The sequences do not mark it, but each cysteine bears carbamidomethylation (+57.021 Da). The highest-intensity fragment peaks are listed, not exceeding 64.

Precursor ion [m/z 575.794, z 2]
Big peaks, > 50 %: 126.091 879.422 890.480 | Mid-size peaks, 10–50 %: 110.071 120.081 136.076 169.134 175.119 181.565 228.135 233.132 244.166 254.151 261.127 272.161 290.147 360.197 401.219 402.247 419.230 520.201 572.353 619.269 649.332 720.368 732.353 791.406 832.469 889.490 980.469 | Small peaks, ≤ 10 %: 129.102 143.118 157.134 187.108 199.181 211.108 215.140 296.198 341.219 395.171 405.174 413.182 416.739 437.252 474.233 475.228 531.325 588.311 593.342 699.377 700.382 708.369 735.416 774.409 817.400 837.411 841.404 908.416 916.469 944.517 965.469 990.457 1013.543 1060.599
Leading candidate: K(ac)TFLVDDDR (very high, 99%)
Molecular formula: C50H79N13O18 | Bond coverage: 8 of 8 | Protein's organism: Saccharomyces cerevisiae | Order not fixed by the main ion series: none
Ions assigned: 120.081 [imm F] | 126.091 [imm K(ac)-NH3] | 143.118 [a1] | 175.119 [y1] | 244.166 [a2] | 254.151 [b2-H2O] | 272.161 [b2] | 290.147 [y2] | 401.219 [b3-H2O] | 405.174 [y3] | 419.230 [b3] | 520.201 [y4] | 619.269 [y5] | 732.353 [y6] | 879.422 [y7] | 980.469 [y8]

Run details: This one is from Saccharomyces cerevisiae. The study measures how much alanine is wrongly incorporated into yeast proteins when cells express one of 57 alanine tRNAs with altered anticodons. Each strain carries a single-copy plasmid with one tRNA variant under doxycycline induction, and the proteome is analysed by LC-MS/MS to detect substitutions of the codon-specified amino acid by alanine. Recorded for this sample: material: cells; medium: medium lacking leucine and uracil. The digesting enzyme was trypsin. Spectra were acquired by HCD fragmentation; the instrument was Orbitrap Eclipse.